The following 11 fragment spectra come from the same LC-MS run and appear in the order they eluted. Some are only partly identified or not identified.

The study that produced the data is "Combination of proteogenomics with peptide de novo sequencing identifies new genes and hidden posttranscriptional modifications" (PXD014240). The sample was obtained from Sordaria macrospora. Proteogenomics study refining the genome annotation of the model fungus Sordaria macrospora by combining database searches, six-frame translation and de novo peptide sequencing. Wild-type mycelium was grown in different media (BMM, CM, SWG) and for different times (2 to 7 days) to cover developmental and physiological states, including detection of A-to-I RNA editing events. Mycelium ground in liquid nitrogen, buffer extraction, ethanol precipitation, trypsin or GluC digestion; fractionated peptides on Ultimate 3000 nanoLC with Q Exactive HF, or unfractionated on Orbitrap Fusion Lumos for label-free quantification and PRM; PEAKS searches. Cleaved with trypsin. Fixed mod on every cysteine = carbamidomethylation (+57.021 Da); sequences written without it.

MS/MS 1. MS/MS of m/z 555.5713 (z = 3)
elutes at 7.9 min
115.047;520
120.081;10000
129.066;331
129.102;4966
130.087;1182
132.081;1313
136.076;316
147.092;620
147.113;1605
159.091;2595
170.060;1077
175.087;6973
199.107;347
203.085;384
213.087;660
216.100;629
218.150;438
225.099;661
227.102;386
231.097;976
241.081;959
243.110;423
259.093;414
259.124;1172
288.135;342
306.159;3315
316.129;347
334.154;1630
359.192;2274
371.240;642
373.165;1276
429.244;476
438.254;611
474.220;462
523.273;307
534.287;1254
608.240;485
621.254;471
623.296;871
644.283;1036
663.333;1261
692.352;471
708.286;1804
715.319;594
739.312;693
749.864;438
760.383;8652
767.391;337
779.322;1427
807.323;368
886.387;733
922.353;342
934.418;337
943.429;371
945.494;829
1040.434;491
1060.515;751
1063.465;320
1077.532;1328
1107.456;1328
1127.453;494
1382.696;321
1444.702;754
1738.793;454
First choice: GGQASHSGGFASM[Oxidation]DPDK
Match probability: 99%
Organism: Sordaria macrospora
Explained peaks: 120.081 -> imm. F; 129.102 -> y_1-H2O+; 130.087 -> y_1-NH3+; 147.113 -> y_1+; 225.099 -> b_3-H2O+; 243.110 -> b_3+; 359.192 -> y_3+; 474.220 -> y_4+; 608.240 -> b_7-NH3+; 621.254 -> y_5+; 644.283 -> y_6-CH4SO+; 708.286 -> y_6+; 739.312 -> b_9+; 779.322 -> y_7+; 886.387 -> b_10+; 1040.434 -> y_10+; 1063.465 -> y_11-CH4SO+
Probable co-eluting peptide: FWEEEDGHKDGKPESQTAK (4+, m/z 555.26): 218.150 -> y_2+; 334.154 -> b_2+; 534.287 -> y_5+; 663.333 -> y_6+; 760.383 -> y_7+; 945.494 -> y_9+; 1382.696 -> y_13+

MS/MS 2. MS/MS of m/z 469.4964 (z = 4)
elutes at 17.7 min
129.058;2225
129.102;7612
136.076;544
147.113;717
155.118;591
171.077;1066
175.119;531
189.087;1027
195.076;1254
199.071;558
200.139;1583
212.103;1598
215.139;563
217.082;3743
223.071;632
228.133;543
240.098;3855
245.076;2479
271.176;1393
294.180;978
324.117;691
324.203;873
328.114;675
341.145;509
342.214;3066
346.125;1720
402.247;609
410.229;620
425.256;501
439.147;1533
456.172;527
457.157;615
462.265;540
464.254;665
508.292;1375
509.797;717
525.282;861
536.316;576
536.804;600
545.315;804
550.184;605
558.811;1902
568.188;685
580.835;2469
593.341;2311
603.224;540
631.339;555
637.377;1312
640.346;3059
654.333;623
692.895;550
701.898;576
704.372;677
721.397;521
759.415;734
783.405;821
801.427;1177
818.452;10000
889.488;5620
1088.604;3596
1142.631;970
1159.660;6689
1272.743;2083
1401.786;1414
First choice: EQTDELAAKAPQGNKFK
Match probability: 99%
Organism: Sordaria macrospora
Explained peaks: 129.102 -> y_1-H2O+; 147.113 -> y_1+; 189.087 -> TD-CO internal; 199.071 -> TD-H2O internal; 200.139 -> AK internal; 217.082 -> TD internal; 240.098 -> b_2-H2O+; 245.076 -> DE internal; 271.176 -> AAK internal; 294.180 -> y_2+; 328.114 -> TDE-H2O internal; 341.145 -> b_3-H2O+; 342.214 -> AAKA internal; 346.125 -> TDE internal; 456.172 -> b_4-H2O+; 457.157 -> b_4-NH3+; 536.316 -> y_4+; 593.341 -> y_5+; 603.224 -> b_5+; 704.372 -> y_6-NH3+; 721.397 -> y_6+; 801.427 -> y_7-NH3+; 818.452 -> y_7+; 889.488 -> y_8+; 1142.631 -> y_11-NH3+; 1159.660 -> y_11+; 1272.743 -> y_12+; 1401.786 -> y_13+

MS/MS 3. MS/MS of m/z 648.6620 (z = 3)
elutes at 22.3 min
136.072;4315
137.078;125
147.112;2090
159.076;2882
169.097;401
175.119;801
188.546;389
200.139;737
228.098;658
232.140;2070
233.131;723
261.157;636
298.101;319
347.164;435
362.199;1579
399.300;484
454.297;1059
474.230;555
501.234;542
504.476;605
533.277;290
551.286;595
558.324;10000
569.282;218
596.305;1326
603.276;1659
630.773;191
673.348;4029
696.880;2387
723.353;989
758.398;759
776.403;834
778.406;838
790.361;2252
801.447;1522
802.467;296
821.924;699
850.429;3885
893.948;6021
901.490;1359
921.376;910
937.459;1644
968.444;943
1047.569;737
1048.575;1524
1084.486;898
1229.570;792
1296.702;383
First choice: ASSGSYSEKFVKDPVTGGK
Match probability: 90%
Organism: Sordaria macrospora
Explained peaks: 147.112 -> y_1+; 159.076 -> b_2+; 228.098 -> b_3-H2O+; 261.157 -> y_3+; 362.199 -> y_4+; 558.324 -> y_6+; 673.348 -> y_7+; 801.447 -> y_8+; 1047.569 -> y_10+

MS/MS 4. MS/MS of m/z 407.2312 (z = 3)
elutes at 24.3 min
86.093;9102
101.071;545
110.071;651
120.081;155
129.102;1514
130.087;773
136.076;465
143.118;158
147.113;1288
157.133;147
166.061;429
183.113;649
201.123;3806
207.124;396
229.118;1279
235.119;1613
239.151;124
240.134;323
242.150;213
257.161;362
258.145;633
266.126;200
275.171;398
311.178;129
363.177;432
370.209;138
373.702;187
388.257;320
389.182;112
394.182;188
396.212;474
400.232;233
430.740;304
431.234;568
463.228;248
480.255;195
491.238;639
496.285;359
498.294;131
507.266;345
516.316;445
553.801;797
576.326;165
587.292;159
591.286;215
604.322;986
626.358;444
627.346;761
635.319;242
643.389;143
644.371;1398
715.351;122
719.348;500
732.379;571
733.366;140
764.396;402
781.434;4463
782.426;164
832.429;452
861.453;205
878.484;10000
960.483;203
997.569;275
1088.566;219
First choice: IDLPHQQLQK
Match probability: 99%
Organism: Sordaria macrospora
Explained peaks: 101.071 -> imm. Q; 110.071 -> imm. H; 129.102 -> y_1-H2O+; 130.087 -> y_1-NH3+; 147.113 -> y_1+; 201.123 -> a_2+; 207.124 -> PH-CO internal; 229.118 -> b_2+; 235.119 -> PH internal; 242.150 -> QL internal; 257.161 -> y_2-H2O+; 258.145 -> y_2-NH3+; 266.126 -> HQ internal; 275.171 -> y_2+; 363.177 -> PHQ internal; 370.209 -> QQL internal; 388.257 -> y_3+; 394.182 -> HQQ internal; 431.234 -> y_7-NH3++; 463.228 -> DLPH internal; 491.238 -> PHQQ internal; 496.285 -> y_8++; 507.266 -> HQQL internal; 516.316 -> y_4+; 553.801 -> y_9++; 604.322 -> PHQQL internal; 627.346 -> y_5-NH3+; 644.371 -> y_5+; 732.379 -> PHQQLQ internal; 764.396 -> y_6-NH3+; 781.434 -> y_6+; 832.429 -> b_7+; 861.453 -> y_7-NH3+; 878.484 -> y_7+

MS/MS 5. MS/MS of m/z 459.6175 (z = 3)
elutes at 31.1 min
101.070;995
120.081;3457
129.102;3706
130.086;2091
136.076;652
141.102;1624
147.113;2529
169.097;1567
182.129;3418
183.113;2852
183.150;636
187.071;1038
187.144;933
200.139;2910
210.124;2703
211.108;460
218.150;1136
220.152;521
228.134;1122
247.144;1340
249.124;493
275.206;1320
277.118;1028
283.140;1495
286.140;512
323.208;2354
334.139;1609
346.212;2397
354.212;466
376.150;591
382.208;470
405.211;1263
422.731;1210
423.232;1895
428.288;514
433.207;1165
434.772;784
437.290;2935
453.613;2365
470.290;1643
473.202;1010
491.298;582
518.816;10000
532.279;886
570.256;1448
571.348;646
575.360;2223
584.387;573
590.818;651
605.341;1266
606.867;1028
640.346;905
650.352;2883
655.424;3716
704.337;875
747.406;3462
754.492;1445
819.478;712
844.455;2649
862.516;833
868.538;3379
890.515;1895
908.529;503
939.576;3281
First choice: QVIERLPVPVAR
Match probability: 60%
Explained peaks: 101.070 -> a_1+; 200.139 -> a_2+; 210.124 -> b_2-H2O+; 211.108 -> b_2-NH3+; 228.134 -> b_2+; 323.208 -> b_3-H2O+; 346.212 -> y_9+++; 453.613 -> p-H2O+++; 518.816 -> y_9++; 575.360 -> y_10++; 819.478 -> b_7-NH3+
Probable co-eluting peptide: VFEGVPPPYDKK (3+, m/z 459.24): 147.113 -> y_1+; 247.144 -> b_2+; 275.206 -> y_2+; 433.207 -> b_4+; 532.279 -> b_5+; 650.352 -> y_5+; 747.406 -> y_6+; 844.455 -> y_7+

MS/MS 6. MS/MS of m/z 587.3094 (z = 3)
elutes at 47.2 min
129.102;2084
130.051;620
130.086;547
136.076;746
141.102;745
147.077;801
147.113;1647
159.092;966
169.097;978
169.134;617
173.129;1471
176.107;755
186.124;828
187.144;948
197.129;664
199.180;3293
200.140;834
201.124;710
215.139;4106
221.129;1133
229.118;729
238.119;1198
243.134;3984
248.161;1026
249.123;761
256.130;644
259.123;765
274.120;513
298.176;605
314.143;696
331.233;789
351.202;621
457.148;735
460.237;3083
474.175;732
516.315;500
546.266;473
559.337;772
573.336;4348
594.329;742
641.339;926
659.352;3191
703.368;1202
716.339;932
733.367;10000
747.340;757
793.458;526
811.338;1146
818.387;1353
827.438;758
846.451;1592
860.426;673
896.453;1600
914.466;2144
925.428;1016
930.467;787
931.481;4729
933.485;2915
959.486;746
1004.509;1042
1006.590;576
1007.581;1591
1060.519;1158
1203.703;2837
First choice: GKWSSLPASICGANALK
Match probability: 99%
Organism: Sordaria macrospora
Explained peaks: 129.102 -> y_1-H2O+; 130.086 -> y_1-NH3+; 147.113 -> y_1+; 159.092 -> imm. W; 169.097 -> b_2-NH3+; 186.124 -> b_2+; 238.119 -> PAS-H2O internal; 256.130 -> PAS internal; 298.176 -> SLP internal; 314.143 -> GANA internal; 331.233 -> y_3+; 516.315 -> y_5+; 546.266 -> b_5+; 573.336 -> y_6+; 641.339 -> b_6-H2O+; 659.352 -> b_6+; 716.339 -> y_7-NH3+; 733.367 -> y_7+; 827.438 -> b_8+; 846.451 -> y_8+; 896.453 -> b_9-H2O+; 914.466 -> b_9+; 933.485 -> y_9+; 1004.509 -> y_10+

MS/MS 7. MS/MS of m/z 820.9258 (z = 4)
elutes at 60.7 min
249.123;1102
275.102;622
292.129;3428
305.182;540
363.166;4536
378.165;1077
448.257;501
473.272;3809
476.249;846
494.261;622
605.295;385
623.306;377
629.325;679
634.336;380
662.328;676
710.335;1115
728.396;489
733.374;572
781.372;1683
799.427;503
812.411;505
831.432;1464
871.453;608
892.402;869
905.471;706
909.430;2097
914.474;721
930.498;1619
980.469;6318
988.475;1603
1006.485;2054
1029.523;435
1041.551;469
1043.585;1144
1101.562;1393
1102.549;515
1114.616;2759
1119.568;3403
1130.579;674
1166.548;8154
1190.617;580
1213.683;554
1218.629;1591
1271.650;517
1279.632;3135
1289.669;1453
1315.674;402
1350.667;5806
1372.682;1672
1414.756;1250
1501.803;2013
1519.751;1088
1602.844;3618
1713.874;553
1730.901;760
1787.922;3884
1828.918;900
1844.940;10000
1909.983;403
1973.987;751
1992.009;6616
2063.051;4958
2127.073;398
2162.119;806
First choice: TFEINKDGTLVAFGGQTSSNVAIVSRDPATGK
Match probability: 99%
Organism: Sordaria macrospora
Explained peaks: 249.123 -> b_2+; 305.182 -> y_3+; 378.165 -> b_3+; 473.272 -> y_5+; 605.295 -> b_5+; 831.432 -> y_8+; 930.498 -> y_9+; 988.475 -> b_9-H2O+; 1006.485 -> b_9+; 1043.585 -> y_10+; 1101.562 -> b_10-H2O+; 1102.549 -> b_10-NH3+; 1114.616 -> y_11+; 1119.568 -> b_10+; 1213.683 -> y_12+; 1218.629 -> b_11+; 1271.650 -> b_12-H2O+; 1289.669 -> b_12+; 1414.756 -> y_14+; 1501.803 -> y_15+; 1602.844 -> y_16+; 1713.874 -> y_17-NH3+; 1730.901 -> y_17+; 1787.922 -> y_18+; 1844.940 -> y_19+; 1973.987 -> y_20-H2O+; 1992.009 -> y_20+; 2063.051 -> y_21+; 2162.119 -> y_22+
Probable co-eluting peptide: YQALWAQASEFEAK (2+, m/z 821.40): 292.129 -> b_2+; 363.166 -> b_3+; 476.249 -> b_4+; 494.261 -> y_4+; 623.306 -> y_5+; 662.328 -> b_5+; 710.335 -> y_6+; 781.372 -> y_7+; 909.430 -> y_8+; 980.469 -> y_9+; 1166.548 -> y_10+; 1279.632 -> y_11+; 1350.667 -> y_12+

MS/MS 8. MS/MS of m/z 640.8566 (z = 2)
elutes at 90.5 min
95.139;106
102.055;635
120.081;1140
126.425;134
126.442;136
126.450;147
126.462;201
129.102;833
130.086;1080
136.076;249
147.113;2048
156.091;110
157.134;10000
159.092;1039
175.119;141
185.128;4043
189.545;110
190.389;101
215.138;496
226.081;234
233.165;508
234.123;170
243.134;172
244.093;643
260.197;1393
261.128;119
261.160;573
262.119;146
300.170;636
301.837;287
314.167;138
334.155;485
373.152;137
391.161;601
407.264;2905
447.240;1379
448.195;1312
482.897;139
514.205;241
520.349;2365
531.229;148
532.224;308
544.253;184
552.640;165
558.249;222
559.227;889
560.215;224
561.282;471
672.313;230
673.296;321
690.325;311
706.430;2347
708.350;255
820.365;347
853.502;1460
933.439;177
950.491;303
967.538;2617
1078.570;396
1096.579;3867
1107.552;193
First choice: ALENFWLFIK
Match probability: 99%
Organism: Sordaria macrospora
Explained peaks: 102.055 -> imm. E; 120.081 -> imm. F; 129.102 -> y_1-H2O+; 130.086 -> y_1-NH3+; 147.113 -> y_1+; 157.134 -> a_2+; 159.092 -> imm. W; 185.128 -> b_2+; 215.138 -> LE-CO internal; 226.081 -> EN-H2O internal; 233.165 -> LF-CO internal; 234.123 -> NF-CO internal; 243.134 -> LE internal; 244.093 -> EN internal; 260.197 -> y_2+; 261.160 -> LF internal; 262.119 -> NF internal; 300.170 -> WL internal; 314.167 -> b_3+; 334.155 -> FW internal; 373.152 -> ENF-H2O internal; 391.161 -> ENF internal; 407.264 -> y_3+; 447.240 -> FWL internal; 448.195 -> NFW internal; 520.349 -> y_4+; 558.249 -> b_5-NH3+; 561.282 -> NFWL internal; 706.430 -> y_5+; 853.502 -> y_6+; 967.538 -> y_7+; 1078.570 -> y_8-H2O+; 1096.579 -> y_8+

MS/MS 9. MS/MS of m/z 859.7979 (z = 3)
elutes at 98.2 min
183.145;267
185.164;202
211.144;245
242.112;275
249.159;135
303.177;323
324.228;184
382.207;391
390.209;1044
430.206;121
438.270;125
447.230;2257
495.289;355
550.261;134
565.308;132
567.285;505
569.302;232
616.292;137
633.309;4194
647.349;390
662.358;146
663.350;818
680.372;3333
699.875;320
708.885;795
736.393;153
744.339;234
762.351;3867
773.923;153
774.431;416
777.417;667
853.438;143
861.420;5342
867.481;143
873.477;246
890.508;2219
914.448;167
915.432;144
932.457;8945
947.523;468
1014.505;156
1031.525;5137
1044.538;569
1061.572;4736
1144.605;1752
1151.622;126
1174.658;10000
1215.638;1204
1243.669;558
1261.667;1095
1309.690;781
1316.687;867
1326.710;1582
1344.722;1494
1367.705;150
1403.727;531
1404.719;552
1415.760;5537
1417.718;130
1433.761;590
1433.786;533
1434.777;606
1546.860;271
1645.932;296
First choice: LPLNGGQPLGNLSTALVAVEWGSQR
Match probability: 98%
Organism: Sordaria macrospora
Explained peaks: 211.144 -> b_2+; 303.177 -> y_2+; 324.228 -> b_3+; 382.207 -> PLNG internal; 390.209 -> y_3+; 430.206 -> y_4-NH3+; 438.270 -> b_4+; 447.230 -> y_4+; 495.289 -> b_5+; 567.285 -> PLNGGQ internal; 633.309 -> y_5+; 662.358 -> b_7-H2O+; 663.350 -> b_7-NH3+; 680.372 -> b_7+; 744.339 -> y_6-H2O+; 762.351 -> y_6+; 777.417 -> b_8+; 861.420 -> y_7+; 873.477 -> b_9-NH3+; 890.508 -> b_9+; 914.448 -> y_8-H2O+; 915.432 -> y_8-NH3+; 932.457 -> y_8+; 947.523 -> b_10+; 1014.505 -> y_9-NH3+; 1031.525 -> y_9+; 1044.538 -> b_11-NH3+; 1061.572 -> b_11+; 1144.605 -> y_10+; 1174.658 -> b_12+; 1215.638 -> y_11+; 1243.669 -> b_13-H2O+; 1316.687 -> y_12+; 1344.722 -> b_14-H2O+; 1403.727 -> y_13+; 1404.719 -> y_13+ 13C; 1415.760 -> b_15-H2O+; 1546.860 -> b_16+; 1645.932 -> b_17+

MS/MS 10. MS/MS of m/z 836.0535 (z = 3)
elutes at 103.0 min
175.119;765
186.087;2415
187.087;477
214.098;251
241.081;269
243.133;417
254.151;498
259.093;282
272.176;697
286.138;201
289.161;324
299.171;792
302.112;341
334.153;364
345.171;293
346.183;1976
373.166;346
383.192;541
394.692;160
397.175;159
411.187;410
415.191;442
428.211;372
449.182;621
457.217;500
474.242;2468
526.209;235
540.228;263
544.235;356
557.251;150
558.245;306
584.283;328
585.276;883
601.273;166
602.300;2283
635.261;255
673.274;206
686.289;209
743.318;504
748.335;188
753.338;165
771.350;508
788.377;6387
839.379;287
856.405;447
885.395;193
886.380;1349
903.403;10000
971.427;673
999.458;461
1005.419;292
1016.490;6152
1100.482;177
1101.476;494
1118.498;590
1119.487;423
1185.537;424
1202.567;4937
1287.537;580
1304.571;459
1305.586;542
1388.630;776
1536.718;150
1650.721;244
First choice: ANLEEEGIDFWWIDWQQGNR
Match probability: 99%
Organism: Sordaria macrospora
Explained peaks: 175.119 -> y_1+; 186.087 -> b_2+; 241.081 -> EE-H2O internal; 243.133 -> LE internal; 259.093 -> EE internal; 286.138 -> GID internal; 289.161 -> y_2+; 299.171 -> b_3+; 302.112 -> DW internal; 334.153 -> FW internal; 345.171 -> WW-CO internal; 346.183 -> y_3+; 373.166 -> WW internal; 394.692 -> y_6++; 411.187 -> b_4-NH3+; 428.211 -> b_4+; 449.182 -> DFW internal; 457.217 -> y_4-NH3+; 474.242 -> y_4+; 540.228 -> b_5-NH3+; 557.251 -> b_5+; 585.276 -> y_5-NH3+; 601.273 -> WWID internal; 602.300 -> y_5+; 635.261 -> DFWW internal; 686.289 -> b_6+; 743.318 -> b_7+; 771.350 -> y_6-NH3+; 788.377 -> y_6+; 839.379 -> b_8-NH3+; 856.405 -> b_8+; 885.395 -> y_7-H2O+; 886.380 -> y_7-NH3+; 903.403 -> y_7+; 971.427 -> b_9+; 999.458 -> y_8-NH3+; 1016.490 -> y_8+; 1100.482 -> b_10-H2O+; 1101.476 -> b_10-NH3+; 1118.498 -> b_10+; 1185.537 -> y_9-NH3+; 1202.567 -> y_9+; 1287.537 -> b_11-NH3+; 1304.571 -> b_11+; 1388.630 -> y_10+; 1650.721 -> y_12+

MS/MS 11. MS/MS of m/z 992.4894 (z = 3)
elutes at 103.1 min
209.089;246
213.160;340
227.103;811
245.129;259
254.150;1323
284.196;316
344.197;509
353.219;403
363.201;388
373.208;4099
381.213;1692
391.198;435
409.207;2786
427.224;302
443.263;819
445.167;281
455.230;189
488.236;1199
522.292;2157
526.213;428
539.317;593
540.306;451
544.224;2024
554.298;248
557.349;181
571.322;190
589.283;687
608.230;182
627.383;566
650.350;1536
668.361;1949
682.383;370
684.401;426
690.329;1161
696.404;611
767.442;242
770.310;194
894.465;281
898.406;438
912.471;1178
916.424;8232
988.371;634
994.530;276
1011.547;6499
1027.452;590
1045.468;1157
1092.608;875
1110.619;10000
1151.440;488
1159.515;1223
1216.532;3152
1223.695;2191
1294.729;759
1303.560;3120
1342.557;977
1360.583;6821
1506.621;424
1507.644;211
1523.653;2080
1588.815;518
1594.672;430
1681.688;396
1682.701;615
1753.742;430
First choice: EPSILQPFVVLASAYGSGNEPETTDPEK
Match probability: 99%
Organism: Sordaria macrospora
Explained peaks: 209.089 -> b_2-H2O+; 213.160 -> VL internal; 227.103 -> b_2+; 245.129 -> PF internal; 284.196 -> VLA internal; 344.197 -> PFV internal; 373.208 -> y_3+; 409.207 -> b_4-H2O+; 427.224 -> b_4+; 443.263 -> PFVV internal; 488.236 -> y_4+; 522.292 -> b_5-H2O+; 539.317 -> PSILQ internal; 540.306 -> b_5+; 544.224 -> PETTD internal; 589.283 -> y_5+; 627.383 -> PFVVLA internal; 650.350 -> b_6-H2O+; 668.361 -> b_6+; 690.329 -> y_6+; 894.465 -> b_8-H2O+; 898.406 -> y_8-H2O+; 912.471 -> b_8+; 916.424 -> y_8+; 994.530 -> b_9-NH3+; 1011.547 -> b_9+; 1027.452 -> y_9-H2O+; 1045.468 -> y_9+; 1092.608 -> b_10-H2O+; 1110.619 -> b_10+; 1159.515 -> y_10+; 1216.532 -> y_11+; 1223.695 -> b_11+; 1294.729 -> b_12+; 1303.560 -> y_12+; 1342.557 -> y_13-H2O+; 1360.583 -> y_13+; 1506.621 -> y_14-NH3+; 1523.653 -> y_14+; 1594.672 -> y_15+